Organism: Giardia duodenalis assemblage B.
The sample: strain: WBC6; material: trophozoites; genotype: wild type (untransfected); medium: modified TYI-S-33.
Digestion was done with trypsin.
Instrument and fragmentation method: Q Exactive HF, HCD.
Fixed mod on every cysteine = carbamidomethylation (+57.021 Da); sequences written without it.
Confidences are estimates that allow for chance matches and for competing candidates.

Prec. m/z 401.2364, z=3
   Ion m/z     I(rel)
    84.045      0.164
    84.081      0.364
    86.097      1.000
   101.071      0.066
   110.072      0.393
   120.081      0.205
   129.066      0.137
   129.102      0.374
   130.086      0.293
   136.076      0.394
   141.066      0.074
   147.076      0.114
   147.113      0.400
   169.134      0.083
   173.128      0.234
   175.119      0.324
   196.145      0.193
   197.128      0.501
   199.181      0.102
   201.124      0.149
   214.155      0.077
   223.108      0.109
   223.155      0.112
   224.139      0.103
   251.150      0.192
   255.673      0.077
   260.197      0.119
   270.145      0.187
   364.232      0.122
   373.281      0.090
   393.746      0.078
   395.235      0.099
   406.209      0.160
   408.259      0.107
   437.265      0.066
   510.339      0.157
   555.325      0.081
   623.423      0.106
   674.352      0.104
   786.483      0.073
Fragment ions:
- 147.113: y1 +K
- 260.197: y2 +I
- 373.281: y3 +I
- 510.339: y4 +H
- 255.673: y4^2
- 623.423: y5 +L
- 786.483: y6 +Y
- 393.746: y6^2
- 437.265: y7^2 +S
- 129.102: y1-H2O
- 130.086: y1-NH3
- 224.139: b2-H2O
- 674.352: b6-H2O
- 406.209: b7-H2O^2
- 101.071: a1
- 214.155: a2
- 395.235: parent-H2O^3
- 173.128: LS-CO internal
- 201.124: LS internal
- 223.155: LH-CO internal
- 251.150: LH internal
- 364.232: LHI internal
- 84.045: immonium Q-NH3
- 84.081: immonium K-NH3
- 86.097: immonium L/I
- 110.072: immonium H
- 136.076: immonium Y
Possible sequences:
  QLSSYLHIIK (0.99)
Modified residues: none
Calculated monoisotopic mass: 1200.6867 Da
Precursor mass error: +0.6 ppm
Matched intensity: 72%
Backbone bonds with an ion: 7 of 9
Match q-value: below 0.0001
Precursor neutral mass: 1200.687 Da
Order not fixed by the main ion series: Q1-S3